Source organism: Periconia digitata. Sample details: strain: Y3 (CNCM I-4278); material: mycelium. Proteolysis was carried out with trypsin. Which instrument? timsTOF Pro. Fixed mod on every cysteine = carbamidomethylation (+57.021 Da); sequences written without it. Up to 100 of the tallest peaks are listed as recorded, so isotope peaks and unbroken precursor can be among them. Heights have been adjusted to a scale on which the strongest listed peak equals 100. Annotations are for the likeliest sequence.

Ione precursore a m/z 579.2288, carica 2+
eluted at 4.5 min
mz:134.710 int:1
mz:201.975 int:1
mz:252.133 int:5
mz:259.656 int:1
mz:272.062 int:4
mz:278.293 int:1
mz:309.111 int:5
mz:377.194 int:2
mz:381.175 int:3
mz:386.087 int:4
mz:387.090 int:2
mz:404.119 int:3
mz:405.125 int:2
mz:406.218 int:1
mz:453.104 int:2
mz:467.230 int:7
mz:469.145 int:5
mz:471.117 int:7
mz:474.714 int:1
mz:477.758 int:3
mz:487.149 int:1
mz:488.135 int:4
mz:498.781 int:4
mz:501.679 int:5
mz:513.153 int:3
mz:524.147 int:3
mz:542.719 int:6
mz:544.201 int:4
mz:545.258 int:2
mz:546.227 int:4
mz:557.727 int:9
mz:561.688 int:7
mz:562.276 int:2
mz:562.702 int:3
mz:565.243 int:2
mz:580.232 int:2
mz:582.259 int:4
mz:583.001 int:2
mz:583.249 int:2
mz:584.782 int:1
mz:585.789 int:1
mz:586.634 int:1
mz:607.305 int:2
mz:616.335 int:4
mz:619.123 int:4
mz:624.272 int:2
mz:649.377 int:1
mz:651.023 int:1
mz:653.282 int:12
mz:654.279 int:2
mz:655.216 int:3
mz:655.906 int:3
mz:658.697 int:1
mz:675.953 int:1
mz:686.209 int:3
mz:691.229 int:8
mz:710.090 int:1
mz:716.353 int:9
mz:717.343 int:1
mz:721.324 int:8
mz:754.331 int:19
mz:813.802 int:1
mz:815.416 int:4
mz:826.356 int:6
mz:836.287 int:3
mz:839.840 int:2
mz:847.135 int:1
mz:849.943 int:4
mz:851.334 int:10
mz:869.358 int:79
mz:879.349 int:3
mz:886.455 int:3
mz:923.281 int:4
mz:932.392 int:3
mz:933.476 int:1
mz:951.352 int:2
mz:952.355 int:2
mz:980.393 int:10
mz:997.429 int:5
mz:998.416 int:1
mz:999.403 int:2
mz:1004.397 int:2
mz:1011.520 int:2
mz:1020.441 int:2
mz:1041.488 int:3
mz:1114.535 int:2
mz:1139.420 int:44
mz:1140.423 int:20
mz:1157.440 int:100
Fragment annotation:
mz,ion
467.230,y3 +EYR
582.259,y4 +D
653.282,y5 +A
754.331,y6 +T
869.358,y7 +D
997.429,y8 +Q
404.119,b3 +CQD
691.229,b6 +TAD
851.334,y7-18
980.393,y8-17
487.149,b4-18
488.135,b4-17
1157.440,precursor
405.125,b3 13C
Match: CQDTADEYR, probability 99%
Error: -2.1 ppm | Bonds covered: 6 of 8 | Taxon: Periconia digitata